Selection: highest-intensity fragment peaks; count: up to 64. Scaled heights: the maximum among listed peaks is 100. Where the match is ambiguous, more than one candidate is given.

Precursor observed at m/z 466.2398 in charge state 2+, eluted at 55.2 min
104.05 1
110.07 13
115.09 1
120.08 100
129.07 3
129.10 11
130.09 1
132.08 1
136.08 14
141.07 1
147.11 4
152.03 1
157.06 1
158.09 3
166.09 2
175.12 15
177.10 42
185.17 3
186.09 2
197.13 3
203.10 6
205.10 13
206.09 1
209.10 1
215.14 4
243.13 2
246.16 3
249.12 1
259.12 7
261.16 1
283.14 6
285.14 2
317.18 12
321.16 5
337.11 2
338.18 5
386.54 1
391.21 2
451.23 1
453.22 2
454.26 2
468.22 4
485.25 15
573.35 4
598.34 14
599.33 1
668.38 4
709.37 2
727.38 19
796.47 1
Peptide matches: {"GFEIFYR": 0.99}
Modified residues: none | Molecular formula: C46H62N10O11 | Precursor error: +5.5 ppm | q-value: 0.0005 | Measured neutral mass: 930.465 Da | Residues the ladder does not order: G1-F2
Ion assignments: {"120.08": "imm(F)", "136.08": "imm(Y)", "158.09": "y1-17", "175.12": "y1", "177.10": "a2", "205.10": "b2", "215.14": "EI-28 internal", "243.13": "EI internal", "261.16": "IF internal", "321.16": "y2-17", "338.18": "y2", "468.22": "y3-17", "485.25": "y3", "598.34": "y4", "709.37": "y5-18", "727.38": "y5"}

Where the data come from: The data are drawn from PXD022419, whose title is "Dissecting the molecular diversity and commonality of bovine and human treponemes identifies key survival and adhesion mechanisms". Sample conditions: material: cell pellet. The protease used was trypsin. Tandem mass spectra were obtained on Q Exactive.